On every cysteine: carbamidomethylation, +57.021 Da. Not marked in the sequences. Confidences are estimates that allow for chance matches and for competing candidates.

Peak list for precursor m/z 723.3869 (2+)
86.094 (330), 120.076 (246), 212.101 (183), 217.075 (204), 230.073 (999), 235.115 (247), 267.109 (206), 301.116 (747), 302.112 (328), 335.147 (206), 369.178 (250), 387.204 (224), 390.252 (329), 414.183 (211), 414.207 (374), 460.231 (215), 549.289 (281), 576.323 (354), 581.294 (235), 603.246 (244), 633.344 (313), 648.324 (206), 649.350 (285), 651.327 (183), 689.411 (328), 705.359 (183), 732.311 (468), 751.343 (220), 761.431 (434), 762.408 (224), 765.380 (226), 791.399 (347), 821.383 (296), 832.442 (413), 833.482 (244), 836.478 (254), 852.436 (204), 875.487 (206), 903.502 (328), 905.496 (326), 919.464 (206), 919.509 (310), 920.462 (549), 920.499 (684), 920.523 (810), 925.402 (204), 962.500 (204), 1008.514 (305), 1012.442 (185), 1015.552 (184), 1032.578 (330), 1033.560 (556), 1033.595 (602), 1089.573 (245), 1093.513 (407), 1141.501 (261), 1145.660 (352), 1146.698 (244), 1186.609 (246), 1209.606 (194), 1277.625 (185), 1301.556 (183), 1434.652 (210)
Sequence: DNALLSAIEESRK (0.99)
Modifications: none
Molecular formula: C60H104N18O23
Precursor error: +4.9 ppm
Intensity explained: 20%
Bonds covered: 6 of 12
Species: Homo sapiens
Measured neutral mass: 1444.759 Da
Peak identities:
- 86.094: imm(L/I)
- 230.073: b2
- 301.116: b3
- 390.252: y3
- 648.324: y5
- 832.442: y7
- 1015.552: y9-NH3
- 1032.578: y9
- 1145.660: y10

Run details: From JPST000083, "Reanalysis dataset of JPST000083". The specimen is from Homo sapiens. Recorded for this sample: strain: 414C2 induced pluripotent stem cell line; material: cells. Digestion enzyme: trypsin. Data were collected on TripleTOF 5600.